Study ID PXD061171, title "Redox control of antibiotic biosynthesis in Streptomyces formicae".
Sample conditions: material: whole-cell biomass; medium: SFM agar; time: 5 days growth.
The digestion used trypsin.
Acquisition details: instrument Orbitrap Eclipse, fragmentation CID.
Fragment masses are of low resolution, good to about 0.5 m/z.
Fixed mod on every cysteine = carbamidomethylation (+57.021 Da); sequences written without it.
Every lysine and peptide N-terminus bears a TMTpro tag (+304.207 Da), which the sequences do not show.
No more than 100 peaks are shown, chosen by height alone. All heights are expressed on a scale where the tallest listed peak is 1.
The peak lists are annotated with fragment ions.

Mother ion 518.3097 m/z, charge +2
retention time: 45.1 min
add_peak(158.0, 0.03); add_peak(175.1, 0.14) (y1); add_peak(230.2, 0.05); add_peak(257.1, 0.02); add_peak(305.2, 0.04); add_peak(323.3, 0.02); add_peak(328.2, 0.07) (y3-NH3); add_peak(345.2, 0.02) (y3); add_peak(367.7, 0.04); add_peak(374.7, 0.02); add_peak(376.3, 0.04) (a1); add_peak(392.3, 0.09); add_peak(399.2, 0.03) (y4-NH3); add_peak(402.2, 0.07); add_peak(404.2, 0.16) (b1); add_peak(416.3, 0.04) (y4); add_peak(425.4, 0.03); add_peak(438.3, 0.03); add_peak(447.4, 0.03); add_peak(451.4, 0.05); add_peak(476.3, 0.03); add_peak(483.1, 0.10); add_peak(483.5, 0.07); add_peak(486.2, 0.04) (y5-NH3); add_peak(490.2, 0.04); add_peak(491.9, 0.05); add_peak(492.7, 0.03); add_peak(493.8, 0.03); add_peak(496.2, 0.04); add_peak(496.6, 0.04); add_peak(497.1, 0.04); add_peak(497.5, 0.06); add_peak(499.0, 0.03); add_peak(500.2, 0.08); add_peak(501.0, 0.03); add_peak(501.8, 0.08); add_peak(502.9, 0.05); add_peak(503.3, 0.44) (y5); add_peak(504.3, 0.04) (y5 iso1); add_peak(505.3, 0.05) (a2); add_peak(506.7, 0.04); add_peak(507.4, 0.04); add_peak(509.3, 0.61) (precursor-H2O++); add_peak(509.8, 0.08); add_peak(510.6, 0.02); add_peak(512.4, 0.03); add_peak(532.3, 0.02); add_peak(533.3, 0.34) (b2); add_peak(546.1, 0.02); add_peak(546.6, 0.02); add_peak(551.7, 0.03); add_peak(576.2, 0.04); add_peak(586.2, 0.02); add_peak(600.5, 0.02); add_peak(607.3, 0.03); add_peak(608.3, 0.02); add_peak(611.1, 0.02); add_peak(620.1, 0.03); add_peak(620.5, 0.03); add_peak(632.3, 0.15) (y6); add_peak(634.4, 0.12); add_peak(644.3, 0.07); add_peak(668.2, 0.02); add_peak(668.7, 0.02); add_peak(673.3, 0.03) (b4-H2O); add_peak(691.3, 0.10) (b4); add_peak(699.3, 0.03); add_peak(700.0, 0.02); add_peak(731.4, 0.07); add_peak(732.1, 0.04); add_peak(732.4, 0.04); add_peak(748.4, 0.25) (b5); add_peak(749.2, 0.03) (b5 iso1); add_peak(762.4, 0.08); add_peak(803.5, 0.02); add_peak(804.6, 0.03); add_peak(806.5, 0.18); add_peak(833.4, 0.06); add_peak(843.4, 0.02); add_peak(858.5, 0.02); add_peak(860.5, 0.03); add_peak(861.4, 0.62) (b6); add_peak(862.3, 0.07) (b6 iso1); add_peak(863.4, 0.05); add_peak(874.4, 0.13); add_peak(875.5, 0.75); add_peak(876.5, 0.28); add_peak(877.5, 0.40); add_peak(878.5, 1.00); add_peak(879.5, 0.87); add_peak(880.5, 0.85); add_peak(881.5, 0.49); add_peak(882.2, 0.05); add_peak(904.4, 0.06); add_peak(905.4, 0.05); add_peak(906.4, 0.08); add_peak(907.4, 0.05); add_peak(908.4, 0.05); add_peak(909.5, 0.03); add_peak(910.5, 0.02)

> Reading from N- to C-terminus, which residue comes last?
R = arginine.

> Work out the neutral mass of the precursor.
1034.605 Da, where the mass equals 2 times (m/z − 1.00728).

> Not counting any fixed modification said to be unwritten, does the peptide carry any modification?
Negative.

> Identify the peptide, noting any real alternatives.
VESAGIR
Assignment confidence: very high
Next best: none

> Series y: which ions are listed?
y1, y3, y4, y5 and y6.